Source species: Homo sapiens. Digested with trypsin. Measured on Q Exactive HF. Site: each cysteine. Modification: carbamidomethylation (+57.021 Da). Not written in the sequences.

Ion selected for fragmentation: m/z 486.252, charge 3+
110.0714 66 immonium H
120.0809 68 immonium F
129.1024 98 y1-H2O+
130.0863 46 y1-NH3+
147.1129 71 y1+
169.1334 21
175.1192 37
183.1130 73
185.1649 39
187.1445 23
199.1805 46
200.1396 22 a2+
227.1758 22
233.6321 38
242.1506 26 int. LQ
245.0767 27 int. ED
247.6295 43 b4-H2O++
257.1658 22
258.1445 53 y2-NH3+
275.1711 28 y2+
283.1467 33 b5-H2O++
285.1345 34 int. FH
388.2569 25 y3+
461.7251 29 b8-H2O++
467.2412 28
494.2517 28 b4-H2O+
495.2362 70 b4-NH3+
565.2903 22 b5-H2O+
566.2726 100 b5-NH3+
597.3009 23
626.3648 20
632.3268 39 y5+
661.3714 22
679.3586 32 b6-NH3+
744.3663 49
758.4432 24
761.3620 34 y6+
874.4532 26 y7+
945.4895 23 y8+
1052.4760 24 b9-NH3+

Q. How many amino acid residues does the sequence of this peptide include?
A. It has 12 residues.

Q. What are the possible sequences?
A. QVFHALEDELQK (0.99)

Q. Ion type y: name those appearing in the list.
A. y1, y2, y3, y5, y6, y7 and y8.

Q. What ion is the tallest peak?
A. mz=566.2726; ion=b5-NH3+; description=the first 5 residues (QVFHA), charge 1+ after loss of ammonia